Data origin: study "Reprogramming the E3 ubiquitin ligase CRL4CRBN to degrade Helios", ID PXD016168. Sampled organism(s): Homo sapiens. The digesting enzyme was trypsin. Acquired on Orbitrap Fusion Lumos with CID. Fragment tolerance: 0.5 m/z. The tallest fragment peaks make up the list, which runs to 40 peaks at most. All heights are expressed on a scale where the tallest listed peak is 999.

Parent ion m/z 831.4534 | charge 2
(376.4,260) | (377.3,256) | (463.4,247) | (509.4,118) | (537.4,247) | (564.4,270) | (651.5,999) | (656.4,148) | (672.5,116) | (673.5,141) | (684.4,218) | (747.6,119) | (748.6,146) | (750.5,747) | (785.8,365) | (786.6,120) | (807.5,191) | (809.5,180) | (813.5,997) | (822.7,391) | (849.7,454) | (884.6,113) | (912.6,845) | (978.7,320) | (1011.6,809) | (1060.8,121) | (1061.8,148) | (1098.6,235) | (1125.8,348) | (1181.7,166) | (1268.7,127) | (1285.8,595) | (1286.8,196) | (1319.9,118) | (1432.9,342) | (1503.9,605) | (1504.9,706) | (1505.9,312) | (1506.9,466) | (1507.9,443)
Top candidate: (+229.16)-FC(+57.02)FEVVSTSK(+229.16), 99%
Mods: a TMT 6/10/11-plex tag on the N-terminus, carbamidomethylation on C2 and a TMT 6/10/11-plex tag on K10
Calculated monoisotopic mass: 1660.8900 Da
Mass error: +1.3 ppm
Matched intensity: 65%
From protein: Arf-GAP with coiled-coil, ANK repeat and PH domain-containing protein 1 (ACAP1, Q15027)
Residues the ladder does not order: none
Fragment annotation: y4 at 651.5, b4 at 813.5, b5 at 912.6, b6 at 1011.6, y5 at 750.5, y9 at 1285.8, y6 at 849.7, parent-H2O(2+) at 822.7, y8 at 1125.8, y7 at 978.7, y3 at 564.4, y1 at 376.4, b1 at 377.3, y2 at 463.4, b2 at 537.4, b7 at 1098.6, b3 at 684.4, b8-H2O at 1181.7, a3 at 656.4, b9-H2O or y9-NH3 at 1268.7, a2 at 509.4, a5 at 884.6